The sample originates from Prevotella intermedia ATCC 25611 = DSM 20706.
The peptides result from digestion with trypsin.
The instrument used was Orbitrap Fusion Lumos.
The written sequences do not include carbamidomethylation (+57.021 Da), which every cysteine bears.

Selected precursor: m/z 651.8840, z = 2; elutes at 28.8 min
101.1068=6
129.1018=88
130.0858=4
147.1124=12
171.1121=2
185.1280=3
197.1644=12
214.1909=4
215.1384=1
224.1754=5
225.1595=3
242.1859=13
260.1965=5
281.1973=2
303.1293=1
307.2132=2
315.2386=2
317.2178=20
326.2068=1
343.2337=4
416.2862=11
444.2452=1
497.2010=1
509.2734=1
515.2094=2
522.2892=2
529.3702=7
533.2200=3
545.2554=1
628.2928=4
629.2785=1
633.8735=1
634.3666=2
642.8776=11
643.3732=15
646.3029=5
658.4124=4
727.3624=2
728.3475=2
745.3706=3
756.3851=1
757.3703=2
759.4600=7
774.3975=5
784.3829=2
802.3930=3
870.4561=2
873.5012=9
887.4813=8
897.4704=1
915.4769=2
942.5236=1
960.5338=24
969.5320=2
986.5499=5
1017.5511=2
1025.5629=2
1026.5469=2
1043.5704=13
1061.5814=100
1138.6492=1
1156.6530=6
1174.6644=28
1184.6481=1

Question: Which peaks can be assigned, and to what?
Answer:
- 147.1124: y_1+ +K
- 260.1965: y_2+ +L
- 317.2178: y_3+ +G
- 416.2862: y_4+ +V
- 529.3702: y_5+ +L
- 658.4124: y_6+ +E
- 759.4600: y_7+ +T
- 873.5012: y_8+ +N
- 960.5338: y_9+ +S
- 1061.5814: y_10+ +T
- 1174.6644: y_11+ +I
- 242.1859: b_2+ +KI
- 343.2337: b_3+ +T
- 774.3975: b_7+
- 887.4813: b_8+ +L
- 444.2452: b_8++
- 986.5499: b_9+ +V
- 1043.5704: b_10+ +G
- 522.2892: b_10++
- 1156.6530: b_11+ +L
- 129.1018: y_1-H2O+
- 130.0858: y_1-NH3+
- 942.5236: y_9-H2O+
- 224.1754: b_2-H2O+
- 225.1595: b_2-NH3+
- 326.2068: b_3-NH3+
- 756.3851: b_7-H2O+
- 757.3703: b_7-NH3+
- 870.4561: b_8-NH3+
- 969.5320: b_9-NH3+
- 1025.5629: b_10-H2O+
- 1026.5469: b_10-NH3+
- 1138.6492: b_11-H2O+
- 101.1068: a_1+
- 214.1909: a_2+
- 315.2386: a_3+
- 642.8776: p-H2O++
- 643.3732: p-NH3++
- 171.1121: GL internal
- 215.1384: IT internal
- 303.1293: TSN internal

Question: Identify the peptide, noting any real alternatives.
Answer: KITSNTELVGLK, probability 99%

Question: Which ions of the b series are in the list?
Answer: b2, b3, b7, b8, b9, b10 and b11.

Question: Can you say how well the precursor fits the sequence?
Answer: m/z calculated: 651.8850. Resulting error: -1.5 ppm.

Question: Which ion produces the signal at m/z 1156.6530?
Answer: Ion b_11+ is the peak at m/z 1156.6530: the first 11 residues (KITSNTELVGL), charge 1+.

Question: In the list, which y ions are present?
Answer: y1, y2, y3, y4, y5, y6, y7, y8, y9, y10 and y11.